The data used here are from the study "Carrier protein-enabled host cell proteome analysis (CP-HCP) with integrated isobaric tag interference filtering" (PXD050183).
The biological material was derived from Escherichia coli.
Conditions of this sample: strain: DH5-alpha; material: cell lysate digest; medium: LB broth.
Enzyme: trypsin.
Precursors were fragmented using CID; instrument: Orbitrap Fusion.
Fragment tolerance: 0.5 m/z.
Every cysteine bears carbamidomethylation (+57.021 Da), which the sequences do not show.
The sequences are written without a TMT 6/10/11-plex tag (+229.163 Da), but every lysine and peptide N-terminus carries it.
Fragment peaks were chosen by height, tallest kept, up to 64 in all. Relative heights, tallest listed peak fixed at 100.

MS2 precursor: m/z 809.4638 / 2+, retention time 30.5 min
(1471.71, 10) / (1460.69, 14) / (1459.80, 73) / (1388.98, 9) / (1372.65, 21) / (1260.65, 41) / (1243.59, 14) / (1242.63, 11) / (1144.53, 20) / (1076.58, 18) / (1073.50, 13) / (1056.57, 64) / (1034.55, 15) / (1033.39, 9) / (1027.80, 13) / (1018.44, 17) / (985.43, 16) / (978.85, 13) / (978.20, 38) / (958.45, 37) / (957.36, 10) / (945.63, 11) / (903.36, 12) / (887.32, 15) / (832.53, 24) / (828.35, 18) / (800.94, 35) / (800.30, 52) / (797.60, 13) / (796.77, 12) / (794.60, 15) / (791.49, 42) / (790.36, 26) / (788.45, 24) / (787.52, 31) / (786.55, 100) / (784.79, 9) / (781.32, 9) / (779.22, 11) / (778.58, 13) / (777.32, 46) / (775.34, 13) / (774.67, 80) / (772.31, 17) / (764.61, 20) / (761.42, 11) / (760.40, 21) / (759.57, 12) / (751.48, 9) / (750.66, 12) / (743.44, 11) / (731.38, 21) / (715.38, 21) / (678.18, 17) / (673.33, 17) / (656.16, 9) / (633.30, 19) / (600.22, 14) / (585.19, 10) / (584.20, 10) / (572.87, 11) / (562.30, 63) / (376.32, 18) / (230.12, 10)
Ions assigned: 376.32 [y_1], 562.30 [y_2], 790.36 [y_4], 1076.58 [y_7], 1260.65 [y_9], 656.16 [b_4], 828.35 [b_6], 1056.57 [b_8], 1242.63 [b_9], 1243.59 [y_9-NH3], 800.30 [prec-H2O++]
Proposed peptide: QAINGDLDWK
Est. probability: 95%
Error: +12.5 ppm
Bonds covered: 6 of 9
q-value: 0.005